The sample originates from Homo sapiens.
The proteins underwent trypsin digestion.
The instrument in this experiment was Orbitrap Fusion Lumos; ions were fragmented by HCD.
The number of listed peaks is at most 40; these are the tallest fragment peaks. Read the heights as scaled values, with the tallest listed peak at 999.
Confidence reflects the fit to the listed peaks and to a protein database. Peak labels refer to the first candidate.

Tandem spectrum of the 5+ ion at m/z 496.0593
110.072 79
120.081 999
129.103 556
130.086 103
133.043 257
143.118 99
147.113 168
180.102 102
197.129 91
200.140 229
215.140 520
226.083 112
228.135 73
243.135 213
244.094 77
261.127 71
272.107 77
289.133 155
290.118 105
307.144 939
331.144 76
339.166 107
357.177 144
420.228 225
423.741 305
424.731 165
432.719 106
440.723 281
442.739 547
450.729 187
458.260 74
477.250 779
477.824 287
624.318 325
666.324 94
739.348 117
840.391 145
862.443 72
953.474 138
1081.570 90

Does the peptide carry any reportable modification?
Yes. To report: oxidation on M5 and carbamidomethylation on C20.

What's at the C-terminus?
Lysine, symbol K.

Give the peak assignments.
147.113 is y1 +K; 307.144 is y2 +C[Carbamidomethyl]; 420.228 is y3 +L; 477.250 is y4 +G; 624.318 is y5 +F; 739.348 is y6 +D; 840.391 is y7 +T; 953.474 is y8 +I; 1081.570 is y9 +K; 243.135 is b2 +LE; 357.177 is b3 +N; 129.103 is y1-18; 130.086 is y1-17; 289.133 is y2-18; 290.118 is y2-17; 339.166 is b3-18; 215.140 is a2; 200.140 is internal NL-28; 226.083 is internal EN-18; 228.135 is internal NL; 244.094 is internal EN; 261.127 is internal LM[Oxidation]; 331.144 is internal GLC[Carbamidomethyl]; 458.260 is internal KITD; 110.072 is Imm-H; 120.081 is Imm-F; 133.043 is Imm-C(cam)

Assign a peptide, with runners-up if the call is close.
LENLM[Oxidation]LDKDGHIKITDFGLC[Carbamidomethyl]K (secure, 99%)

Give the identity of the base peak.
Ion: Imm-F. m/z: 120.081. Corresponds to the immonium ion of phenylalanine.

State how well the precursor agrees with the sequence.
The mass error is +4.0 ppm, as the calculated m/z is 496.0573.